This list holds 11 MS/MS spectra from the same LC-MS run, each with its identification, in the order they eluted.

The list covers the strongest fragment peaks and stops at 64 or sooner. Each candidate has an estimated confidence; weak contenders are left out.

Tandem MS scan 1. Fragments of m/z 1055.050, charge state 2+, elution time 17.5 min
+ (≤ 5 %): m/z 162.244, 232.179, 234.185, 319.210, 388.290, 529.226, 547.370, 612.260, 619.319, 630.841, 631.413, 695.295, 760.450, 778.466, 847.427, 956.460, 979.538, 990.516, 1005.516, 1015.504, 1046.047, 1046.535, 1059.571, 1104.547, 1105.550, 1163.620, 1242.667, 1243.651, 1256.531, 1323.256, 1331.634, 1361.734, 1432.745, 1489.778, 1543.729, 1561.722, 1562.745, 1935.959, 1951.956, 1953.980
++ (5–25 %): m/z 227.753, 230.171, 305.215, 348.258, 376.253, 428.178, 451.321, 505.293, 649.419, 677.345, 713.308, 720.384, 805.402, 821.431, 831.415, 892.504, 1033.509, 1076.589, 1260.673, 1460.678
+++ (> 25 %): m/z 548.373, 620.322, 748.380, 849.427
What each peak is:
y1 451.321
y2 548.373
y3 649.419
y4 778.466
y5 892.504
y6 979.538
y7 1076.589
y8 1163.620
y9 1260.673
y9^2+ 630.841
y10 1361.734
y11 1432.745
y12 1489.778
b1 376.253
b2 505.293
b3 620.322
b4 677.345
b5 748.380
b6 849.427
b8 1033.509
b11 1331.634
b12 1460.678
b13 1561.722
y3-H2O 631.413
y4-H2O 760.450
y7-NH3 1059.571
y9-H2O 1242.667
y9-NH3 1243.651
b6-H2O 831.415
b8-H2O 1015.504
b13-H2O 1543.729
a1 348.258
a5 720.384
a6 821.431
a8 1005.516
precursor-H2O^2+ 1046.047
precursor-NH3^2+ 1046.535
int PSNE 428.178
int PSNET 529.226
int PSPSNE 612.260
whole tag 305.215
Possible peptides:
1. (tmtpro)-AEDGATPSPSNETPK(tmtpro) (near certain, 99%)

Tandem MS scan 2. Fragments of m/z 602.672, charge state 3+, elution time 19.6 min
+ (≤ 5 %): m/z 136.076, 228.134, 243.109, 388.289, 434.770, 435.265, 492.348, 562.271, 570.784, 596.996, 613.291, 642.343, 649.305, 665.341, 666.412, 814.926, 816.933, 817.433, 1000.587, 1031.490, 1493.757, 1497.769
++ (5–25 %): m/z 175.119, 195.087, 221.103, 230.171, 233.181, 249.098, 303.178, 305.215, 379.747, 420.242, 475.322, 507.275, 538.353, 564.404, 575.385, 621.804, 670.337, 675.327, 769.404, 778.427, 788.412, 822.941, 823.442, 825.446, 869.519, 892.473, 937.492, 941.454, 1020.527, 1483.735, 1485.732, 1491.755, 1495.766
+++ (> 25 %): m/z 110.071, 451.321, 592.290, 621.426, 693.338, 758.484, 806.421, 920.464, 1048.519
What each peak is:
y1 451.321
y2 564.404
y3 621.426
y4 758.484
y4^2+ 379.747
y6 1000.587
b1 420.242
b3 592.290
b4 693.338
b5 806.421
b6 920.464
b7 1048.519
b9^2+ 621.804
y5-NH3 869.519
y5-NH3^2+ 435.265
b4-H2O 675.327
b5-H2O 788.412
b7-NH3 1031.490
b9-NH3^2+ 613.291
a4 665.341
a5 778.427
a6 892.473
a7 1020.527
precursor-NH3^3+ 596.996
int HG 195.087
int LN 228.134
int NQ 243.109
immonium H 110.071
whole tag 305.215
Possible peptides:
1. (tmtpro)-DGDTLNQHGIK(tmtpro) (near certain, 99%)

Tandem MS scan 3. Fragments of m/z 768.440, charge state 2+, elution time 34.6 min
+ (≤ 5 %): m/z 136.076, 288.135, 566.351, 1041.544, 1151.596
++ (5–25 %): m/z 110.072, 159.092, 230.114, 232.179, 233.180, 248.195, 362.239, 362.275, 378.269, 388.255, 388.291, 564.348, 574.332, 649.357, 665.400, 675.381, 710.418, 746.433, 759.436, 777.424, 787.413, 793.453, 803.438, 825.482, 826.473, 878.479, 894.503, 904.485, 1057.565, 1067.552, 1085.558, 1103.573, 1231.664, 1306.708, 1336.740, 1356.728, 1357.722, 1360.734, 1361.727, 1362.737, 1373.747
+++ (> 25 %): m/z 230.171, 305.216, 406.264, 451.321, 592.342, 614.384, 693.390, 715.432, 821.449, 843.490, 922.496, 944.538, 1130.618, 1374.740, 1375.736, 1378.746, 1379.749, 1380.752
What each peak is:
y1 451.321
y2 614.384
y3 715.432
y4 843.490
y5 944.538
y6 1130.618
b1 406.264
b2 592.342
b3 693.390
b4 821.449
b5 922.496
b6 1085.558
y4-H2O 825.482
b2-H2O 574.332
b3-H2O 675.381
b4-H2O 803.438
b5-H2O 904.485
b6-H2O 1067.552
a1 378.269
a2 564.348
a3 665.400
a4 793.453
a5 894.503
a6 1057.565
precursor-H2O^2+ 759.436
int TQ 230.114
int WT 288.135
immonium Y 136.076
immonium W 159.092
whole tag 305.216
Possible peptides:
1. (tmtpro)-TWTQTYK(tmtpro) (near certain, 99%)

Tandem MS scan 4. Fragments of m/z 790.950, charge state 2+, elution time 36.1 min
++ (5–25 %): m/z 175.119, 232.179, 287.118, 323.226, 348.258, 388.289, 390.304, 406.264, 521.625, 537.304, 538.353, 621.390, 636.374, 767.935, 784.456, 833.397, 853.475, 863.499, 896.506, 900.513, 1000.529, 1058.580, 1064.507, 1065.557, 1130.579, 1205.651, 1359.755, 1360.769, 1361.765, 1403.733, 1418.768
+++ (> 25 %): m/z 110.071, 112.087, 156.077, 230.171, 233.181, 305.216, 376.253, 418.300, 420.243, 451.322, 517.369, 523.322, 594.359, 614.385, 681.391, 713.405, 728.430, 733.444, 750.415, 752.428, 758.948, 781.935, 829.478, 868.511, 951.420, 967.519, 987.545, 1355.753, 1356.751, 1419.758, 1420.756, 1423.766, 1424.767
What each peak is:
y1 451.322
y2 614.385
y3 728.430
y4 829.478
y5 900.513
y6 987.545
y7 1058.580
y8 1205.651
b1 376.253
b2 523.322
b3 594.359
b4 681.391
b5 752.428
b6 853.475
b7 967.519
b8 1130.579
a1 348.258
whole tag 305.216
Possible peptides:
1. (tmtpro)-AFASATNYK(tmtpro) (near certain, 99%)

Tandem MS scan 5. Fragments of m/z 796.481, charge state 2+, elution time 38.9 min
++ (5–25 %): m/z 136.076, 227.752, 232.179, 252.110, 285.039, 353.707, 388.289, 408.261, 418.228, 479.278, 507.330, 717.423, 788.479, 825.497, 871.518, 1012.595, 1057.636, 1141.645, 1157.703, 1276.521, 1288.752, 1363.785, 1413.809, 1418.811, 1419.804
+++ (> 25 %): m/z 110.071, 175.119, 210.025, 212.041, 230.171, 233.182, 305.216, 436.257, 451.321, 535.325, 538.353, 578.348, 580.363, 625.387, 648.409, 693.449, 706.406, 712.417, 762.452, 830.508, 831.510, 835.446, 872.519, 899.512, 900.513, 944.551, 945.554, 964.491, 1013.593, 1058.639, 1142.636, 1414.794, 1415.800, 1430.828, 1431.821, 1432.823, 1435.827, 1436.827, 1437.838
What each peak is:
y1 451.321
y2 580.363
y3 693.449
y4 830.508
y5 944.551
y6 1057.636
b1 436.257
b2 535.325
b3 648.409
b4 762.452
b5 899.512
b6 1012.595
b7 1141.645
a1 408.261
a2 507.330
a5 871.518
immonium H 110.071
whole tag 305.216
Possible peptides:
1. (tmtpro)-MVINHLEK(tmtpro) (near certain, 99%)

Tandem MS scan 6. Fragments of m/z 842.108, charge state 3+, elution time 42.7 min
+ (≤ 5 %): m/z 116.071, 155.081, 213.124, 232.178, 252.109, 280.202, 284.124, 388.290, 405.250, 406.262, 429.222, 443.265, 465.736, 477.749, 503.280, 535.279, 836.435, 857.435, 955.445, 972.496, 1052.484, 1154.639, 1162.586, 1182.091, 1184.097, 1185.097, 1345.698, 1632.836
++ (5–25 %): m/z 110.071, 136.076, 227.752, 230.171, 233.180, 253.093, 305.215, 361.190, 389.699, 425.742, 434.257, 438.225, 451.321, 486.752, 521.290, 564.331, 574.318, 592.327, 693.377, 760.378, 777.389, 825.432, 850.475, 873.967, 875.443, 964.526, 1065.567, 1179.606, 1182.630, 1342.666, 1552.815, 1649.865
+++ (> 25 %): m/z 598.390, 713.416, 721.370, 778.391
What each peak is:
y1 451.321
y2 598.390
y3 713.416
y4 850.475
y4^2+ 425.742
y5 964.526
y6 1065.567
y7 1179.606
y8 1342.666
y10 1552.815
y11 1649.865
y11^2+ 825.432
y12^2+ 873.967
b1 434.257
b2 521.290
b3 592.327
b4 721.370
b5 778.391
b6 875.443
b7 972.496
b9 1182.630
b10 1345.698
y7-NH3 1162.586
y11-NH3 1632.836
b2-H2O 503.280
b3-H2O 574.318
b5-H2O 760.378
b6-H2O 857.435
b15-NH3^2+ 955.445
a1 406.262
a3 564.331
a4 693.377
a9 1154.639
precursor-NH3^3+ 836.435
int GP 155.081
int NH 252.109
int HD 253.093
int EGP 284.124
int PPPL 405.250
immonium H 110.071
immonium Y 136.076
whole tag 305.215
Possible peptides:
1. (tmtpro)-ESAEGPPPLYNTNHDFK(tmtpro) (near certain, 99%)

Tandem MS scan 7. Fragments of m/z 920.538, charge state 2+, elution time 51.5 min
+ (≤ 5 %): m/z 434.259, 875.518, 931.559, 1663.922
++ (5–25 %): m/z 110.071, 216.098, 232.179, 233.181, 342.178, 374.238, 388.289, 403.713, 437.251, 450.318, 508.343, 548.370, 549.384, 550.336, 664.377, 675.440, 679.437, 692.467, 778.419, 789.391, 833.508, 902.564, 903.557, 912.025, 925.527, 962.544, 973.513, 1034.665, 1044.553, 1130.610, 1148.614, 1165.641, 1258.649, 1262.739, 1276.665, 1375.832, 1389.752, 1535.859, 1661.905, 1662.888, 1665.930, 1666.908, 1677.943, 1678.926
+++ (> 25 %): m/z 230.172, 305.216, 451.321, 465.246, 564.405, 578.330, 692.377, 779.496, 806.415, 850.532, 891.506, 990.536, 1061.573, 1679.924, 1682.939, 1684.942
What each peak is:
y1 451.321
y2 564.405
y3 692.467
y4 779.496
y5 850.532
y7 1034.665
y9 1262.739
y10 1375.832
b1 465.246
b2 578.330
b3 692.377
b4 806.415
b6 990.536
b7 1061.573
b8 1148.614
b9 1276.665
b10 1389.752
y3-NH3 675.440
y5-NH3 833.508
y6-H2O 903.557
b4-NH3 789.391
b6-NH3 973.513
b7-NH3 1044.553
b9-H2O 1258.649
a1 437.251
a2 550.336
a3 664.377
a4 778.419
a6 962.544
precursor-NH3^2+ 912.025
int SQ 216.098
int LNN 342.178
whole tag 305.216
Possible peptides:
1. (tmtpro)-C(cam)LNNLAASQLK(tmtpro) (near certain, 99%)

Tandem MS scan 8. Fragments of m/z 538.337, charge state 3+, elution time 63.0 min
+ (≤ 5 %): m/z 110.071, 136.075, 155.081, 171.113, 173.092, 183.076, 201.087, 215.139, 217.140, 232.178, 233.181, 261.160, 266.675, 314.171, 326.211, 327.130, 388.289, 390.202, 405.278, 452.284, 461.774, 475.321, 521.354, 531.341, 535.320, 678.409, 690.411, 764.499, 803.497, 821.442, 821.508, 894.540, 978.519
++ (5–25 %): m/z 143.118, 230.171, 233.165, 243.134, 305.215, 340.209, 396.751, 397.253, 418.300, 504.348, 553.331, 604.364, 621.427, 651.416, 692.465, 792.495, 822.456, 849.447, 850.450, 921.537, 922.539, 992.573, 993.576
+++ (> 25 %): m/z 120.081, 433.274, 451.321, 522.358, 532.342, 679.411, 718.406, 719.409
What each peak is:
y1 451.321
y2 522.358
y3 621.427
y4 692.465
y5 821.508
b1 433.274
b2 532.342
b3 679.411
b4 792.495
b5 921.537
b6 992.573
y5-H2O 803.497
a1 405.278
a2 504.348
a3 651.416
a4 764.499
int AV-CO 143.118
int AV 171.113
int EA-CO 173.092
int EA-H2O 183.076
int EA 201.087
int IE-CO 215.139
int FI-CO 233.165
int IE 243.134
int FI 261.160
int IEA 314.171
int FIE 390.202
immonium F 120.081
whole tag 305.215
b5 iso1 922.539
b6 iso1 993.576
Possible peptides:
1. (tmtpro)-QVFIEAVAK(tmtpro) (near certain, 99%)

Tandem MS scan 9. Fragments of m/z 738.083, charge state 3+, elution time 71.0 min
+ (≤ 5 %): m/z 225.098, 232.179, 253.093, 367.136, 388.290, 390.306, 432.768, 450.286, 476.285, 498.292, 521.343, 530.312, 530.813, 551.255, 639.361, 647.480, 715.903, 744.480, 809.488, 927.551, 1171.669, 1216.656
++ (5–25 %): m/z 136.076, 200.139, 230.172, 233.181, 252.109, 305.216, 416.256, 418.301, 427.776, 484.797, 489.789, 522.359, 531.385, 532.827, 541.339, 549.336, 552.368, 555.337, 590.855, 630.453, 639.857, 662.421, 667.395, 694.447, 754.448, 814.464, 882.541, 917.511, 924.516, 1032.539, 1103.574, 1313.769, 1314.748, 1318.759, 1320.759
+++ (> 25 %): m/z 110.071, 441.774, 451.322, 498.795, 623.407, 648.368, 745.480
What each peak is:
y1 451.322
y2 522.359
y3 623.407
y4 754.448
y5 917.511
y6 1032.539
y7 1103.574
y8 1216.656
b1 418.301
b2 531.385
b3 630.453
b4 745.480
b5 882.541
b5^2+ 441.774
b6^2+ 498.795
b7^2+ 555.337
b8^2+ 590.855
b9^2+ 648.368
b5-H2O^2+ 432.768
b6-H2O^2+ 489.789
b9-H2O^2+ 639.361
b9-NH3^2+ 639.857
a1 390.306
int DH-CO 225.098
int HN 252.109
int DH 253.093
int DHN 367.136
immonium H 110.071
immonium Y 136.076
whole tag 305.216
Possible peptides:
1. (tmtpro)-LIVDHNIADYMTAK(tmtpro) (near certain, 99%)

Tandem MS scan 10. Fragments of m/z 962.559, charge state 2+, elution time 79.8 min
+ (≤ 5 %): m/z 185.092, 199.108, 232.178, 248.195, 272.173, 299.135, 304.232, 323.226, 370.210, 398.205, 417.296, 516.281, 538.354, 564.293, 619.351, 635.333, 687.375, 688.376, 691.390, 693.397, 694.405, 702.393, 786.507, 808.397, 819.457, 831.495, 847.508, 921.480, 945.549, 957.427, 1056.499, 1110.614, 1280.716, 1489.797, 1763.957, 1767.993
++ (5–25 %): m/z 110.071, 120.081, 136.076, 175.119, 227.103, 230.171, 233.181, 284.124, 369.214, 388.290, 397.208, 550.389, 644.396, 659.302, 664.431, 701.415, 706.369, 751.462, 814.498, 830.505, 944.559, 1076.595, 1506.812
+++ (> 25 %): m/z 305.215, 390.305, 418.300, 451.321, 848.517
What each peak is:
y1 451.321
y2 550.389
y3 664.431
y4 751.462
y5 848.517
y7 1110.614
y9 1280.716
y11 1506.812
b1 418.300
b3 644.396
b4 701.415
b5 814.498
b7 1076.595
y5-H2O 830.505
y5-NH3 831.495
y11-NH3 1489.797
a1 390.305
a5 786.507
int PS 185.092
int PE-CO 199.108
int PE 227.103
int PEG 284.124
int PSN 299.135
int PEGL 397.208
int PSNV 398.205
int PEGLFD 659.302
immonium F 120.081
whole tag 305.215
Possible peptides:
1. (tmtpro)-IPEGLFDPSNVK(tmtpro) (near certain, 99%)

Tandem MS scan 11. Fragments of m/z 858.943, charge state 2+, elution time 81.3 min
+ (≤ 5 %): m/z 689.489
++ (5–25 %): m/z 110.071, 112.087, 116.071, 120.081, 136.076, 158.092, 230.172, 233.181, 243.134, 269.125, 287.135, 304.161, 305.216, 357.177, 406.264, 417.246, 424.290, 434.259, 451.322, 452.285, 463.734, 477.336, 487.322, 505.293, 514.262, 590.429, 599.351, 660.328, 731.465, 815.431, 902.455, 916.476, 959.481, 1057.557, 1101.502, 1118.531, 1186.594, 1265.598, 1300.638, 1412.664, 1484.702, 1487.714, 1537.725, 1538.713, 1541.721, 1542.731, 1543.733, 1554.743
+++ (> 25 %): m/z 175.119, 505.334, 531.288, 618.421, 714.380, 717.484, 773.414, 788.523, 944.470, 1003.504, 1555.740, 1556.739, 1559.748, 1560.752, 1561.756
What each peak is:
y1 175.119
y2 304.161
y3 417.246
y4 531.288
y5 660.328
y6 773.414
y7 902.455
y8 1003.504
y9 1118.531
y10 1265.598
b1 452.285
b2 599.351
b3 714.380
b4 815.431
b5 944.470
b6 1057.557
b7 1186.594
b8 1300.638
y1-NH3 158.092
y2-NH3 287.135
y4-NH3 514.262
y9-NH3 1101.502
a1 424.290
a5 916.476
int LEN 357.177
immonium R-NH3 112.087
immonium F 120.081
whole tag 305.216
Possible peptides:
1. (tmtpro)-FFDTELENLER (near certain, 99%)

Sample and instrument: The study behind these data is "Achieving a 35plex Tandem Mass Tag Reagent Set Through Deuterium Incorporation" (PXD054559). Biological source: Homo sapiens. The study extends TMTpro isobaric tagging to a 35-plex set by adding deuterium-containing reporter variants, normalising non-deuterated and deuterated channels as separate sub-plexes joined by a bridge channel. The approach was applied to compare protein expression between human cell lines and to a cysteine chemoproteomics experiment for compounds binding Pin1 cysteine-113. Experimental condition: material: cells. Protease for the digest: trypsin. Fragmentation used: HCD.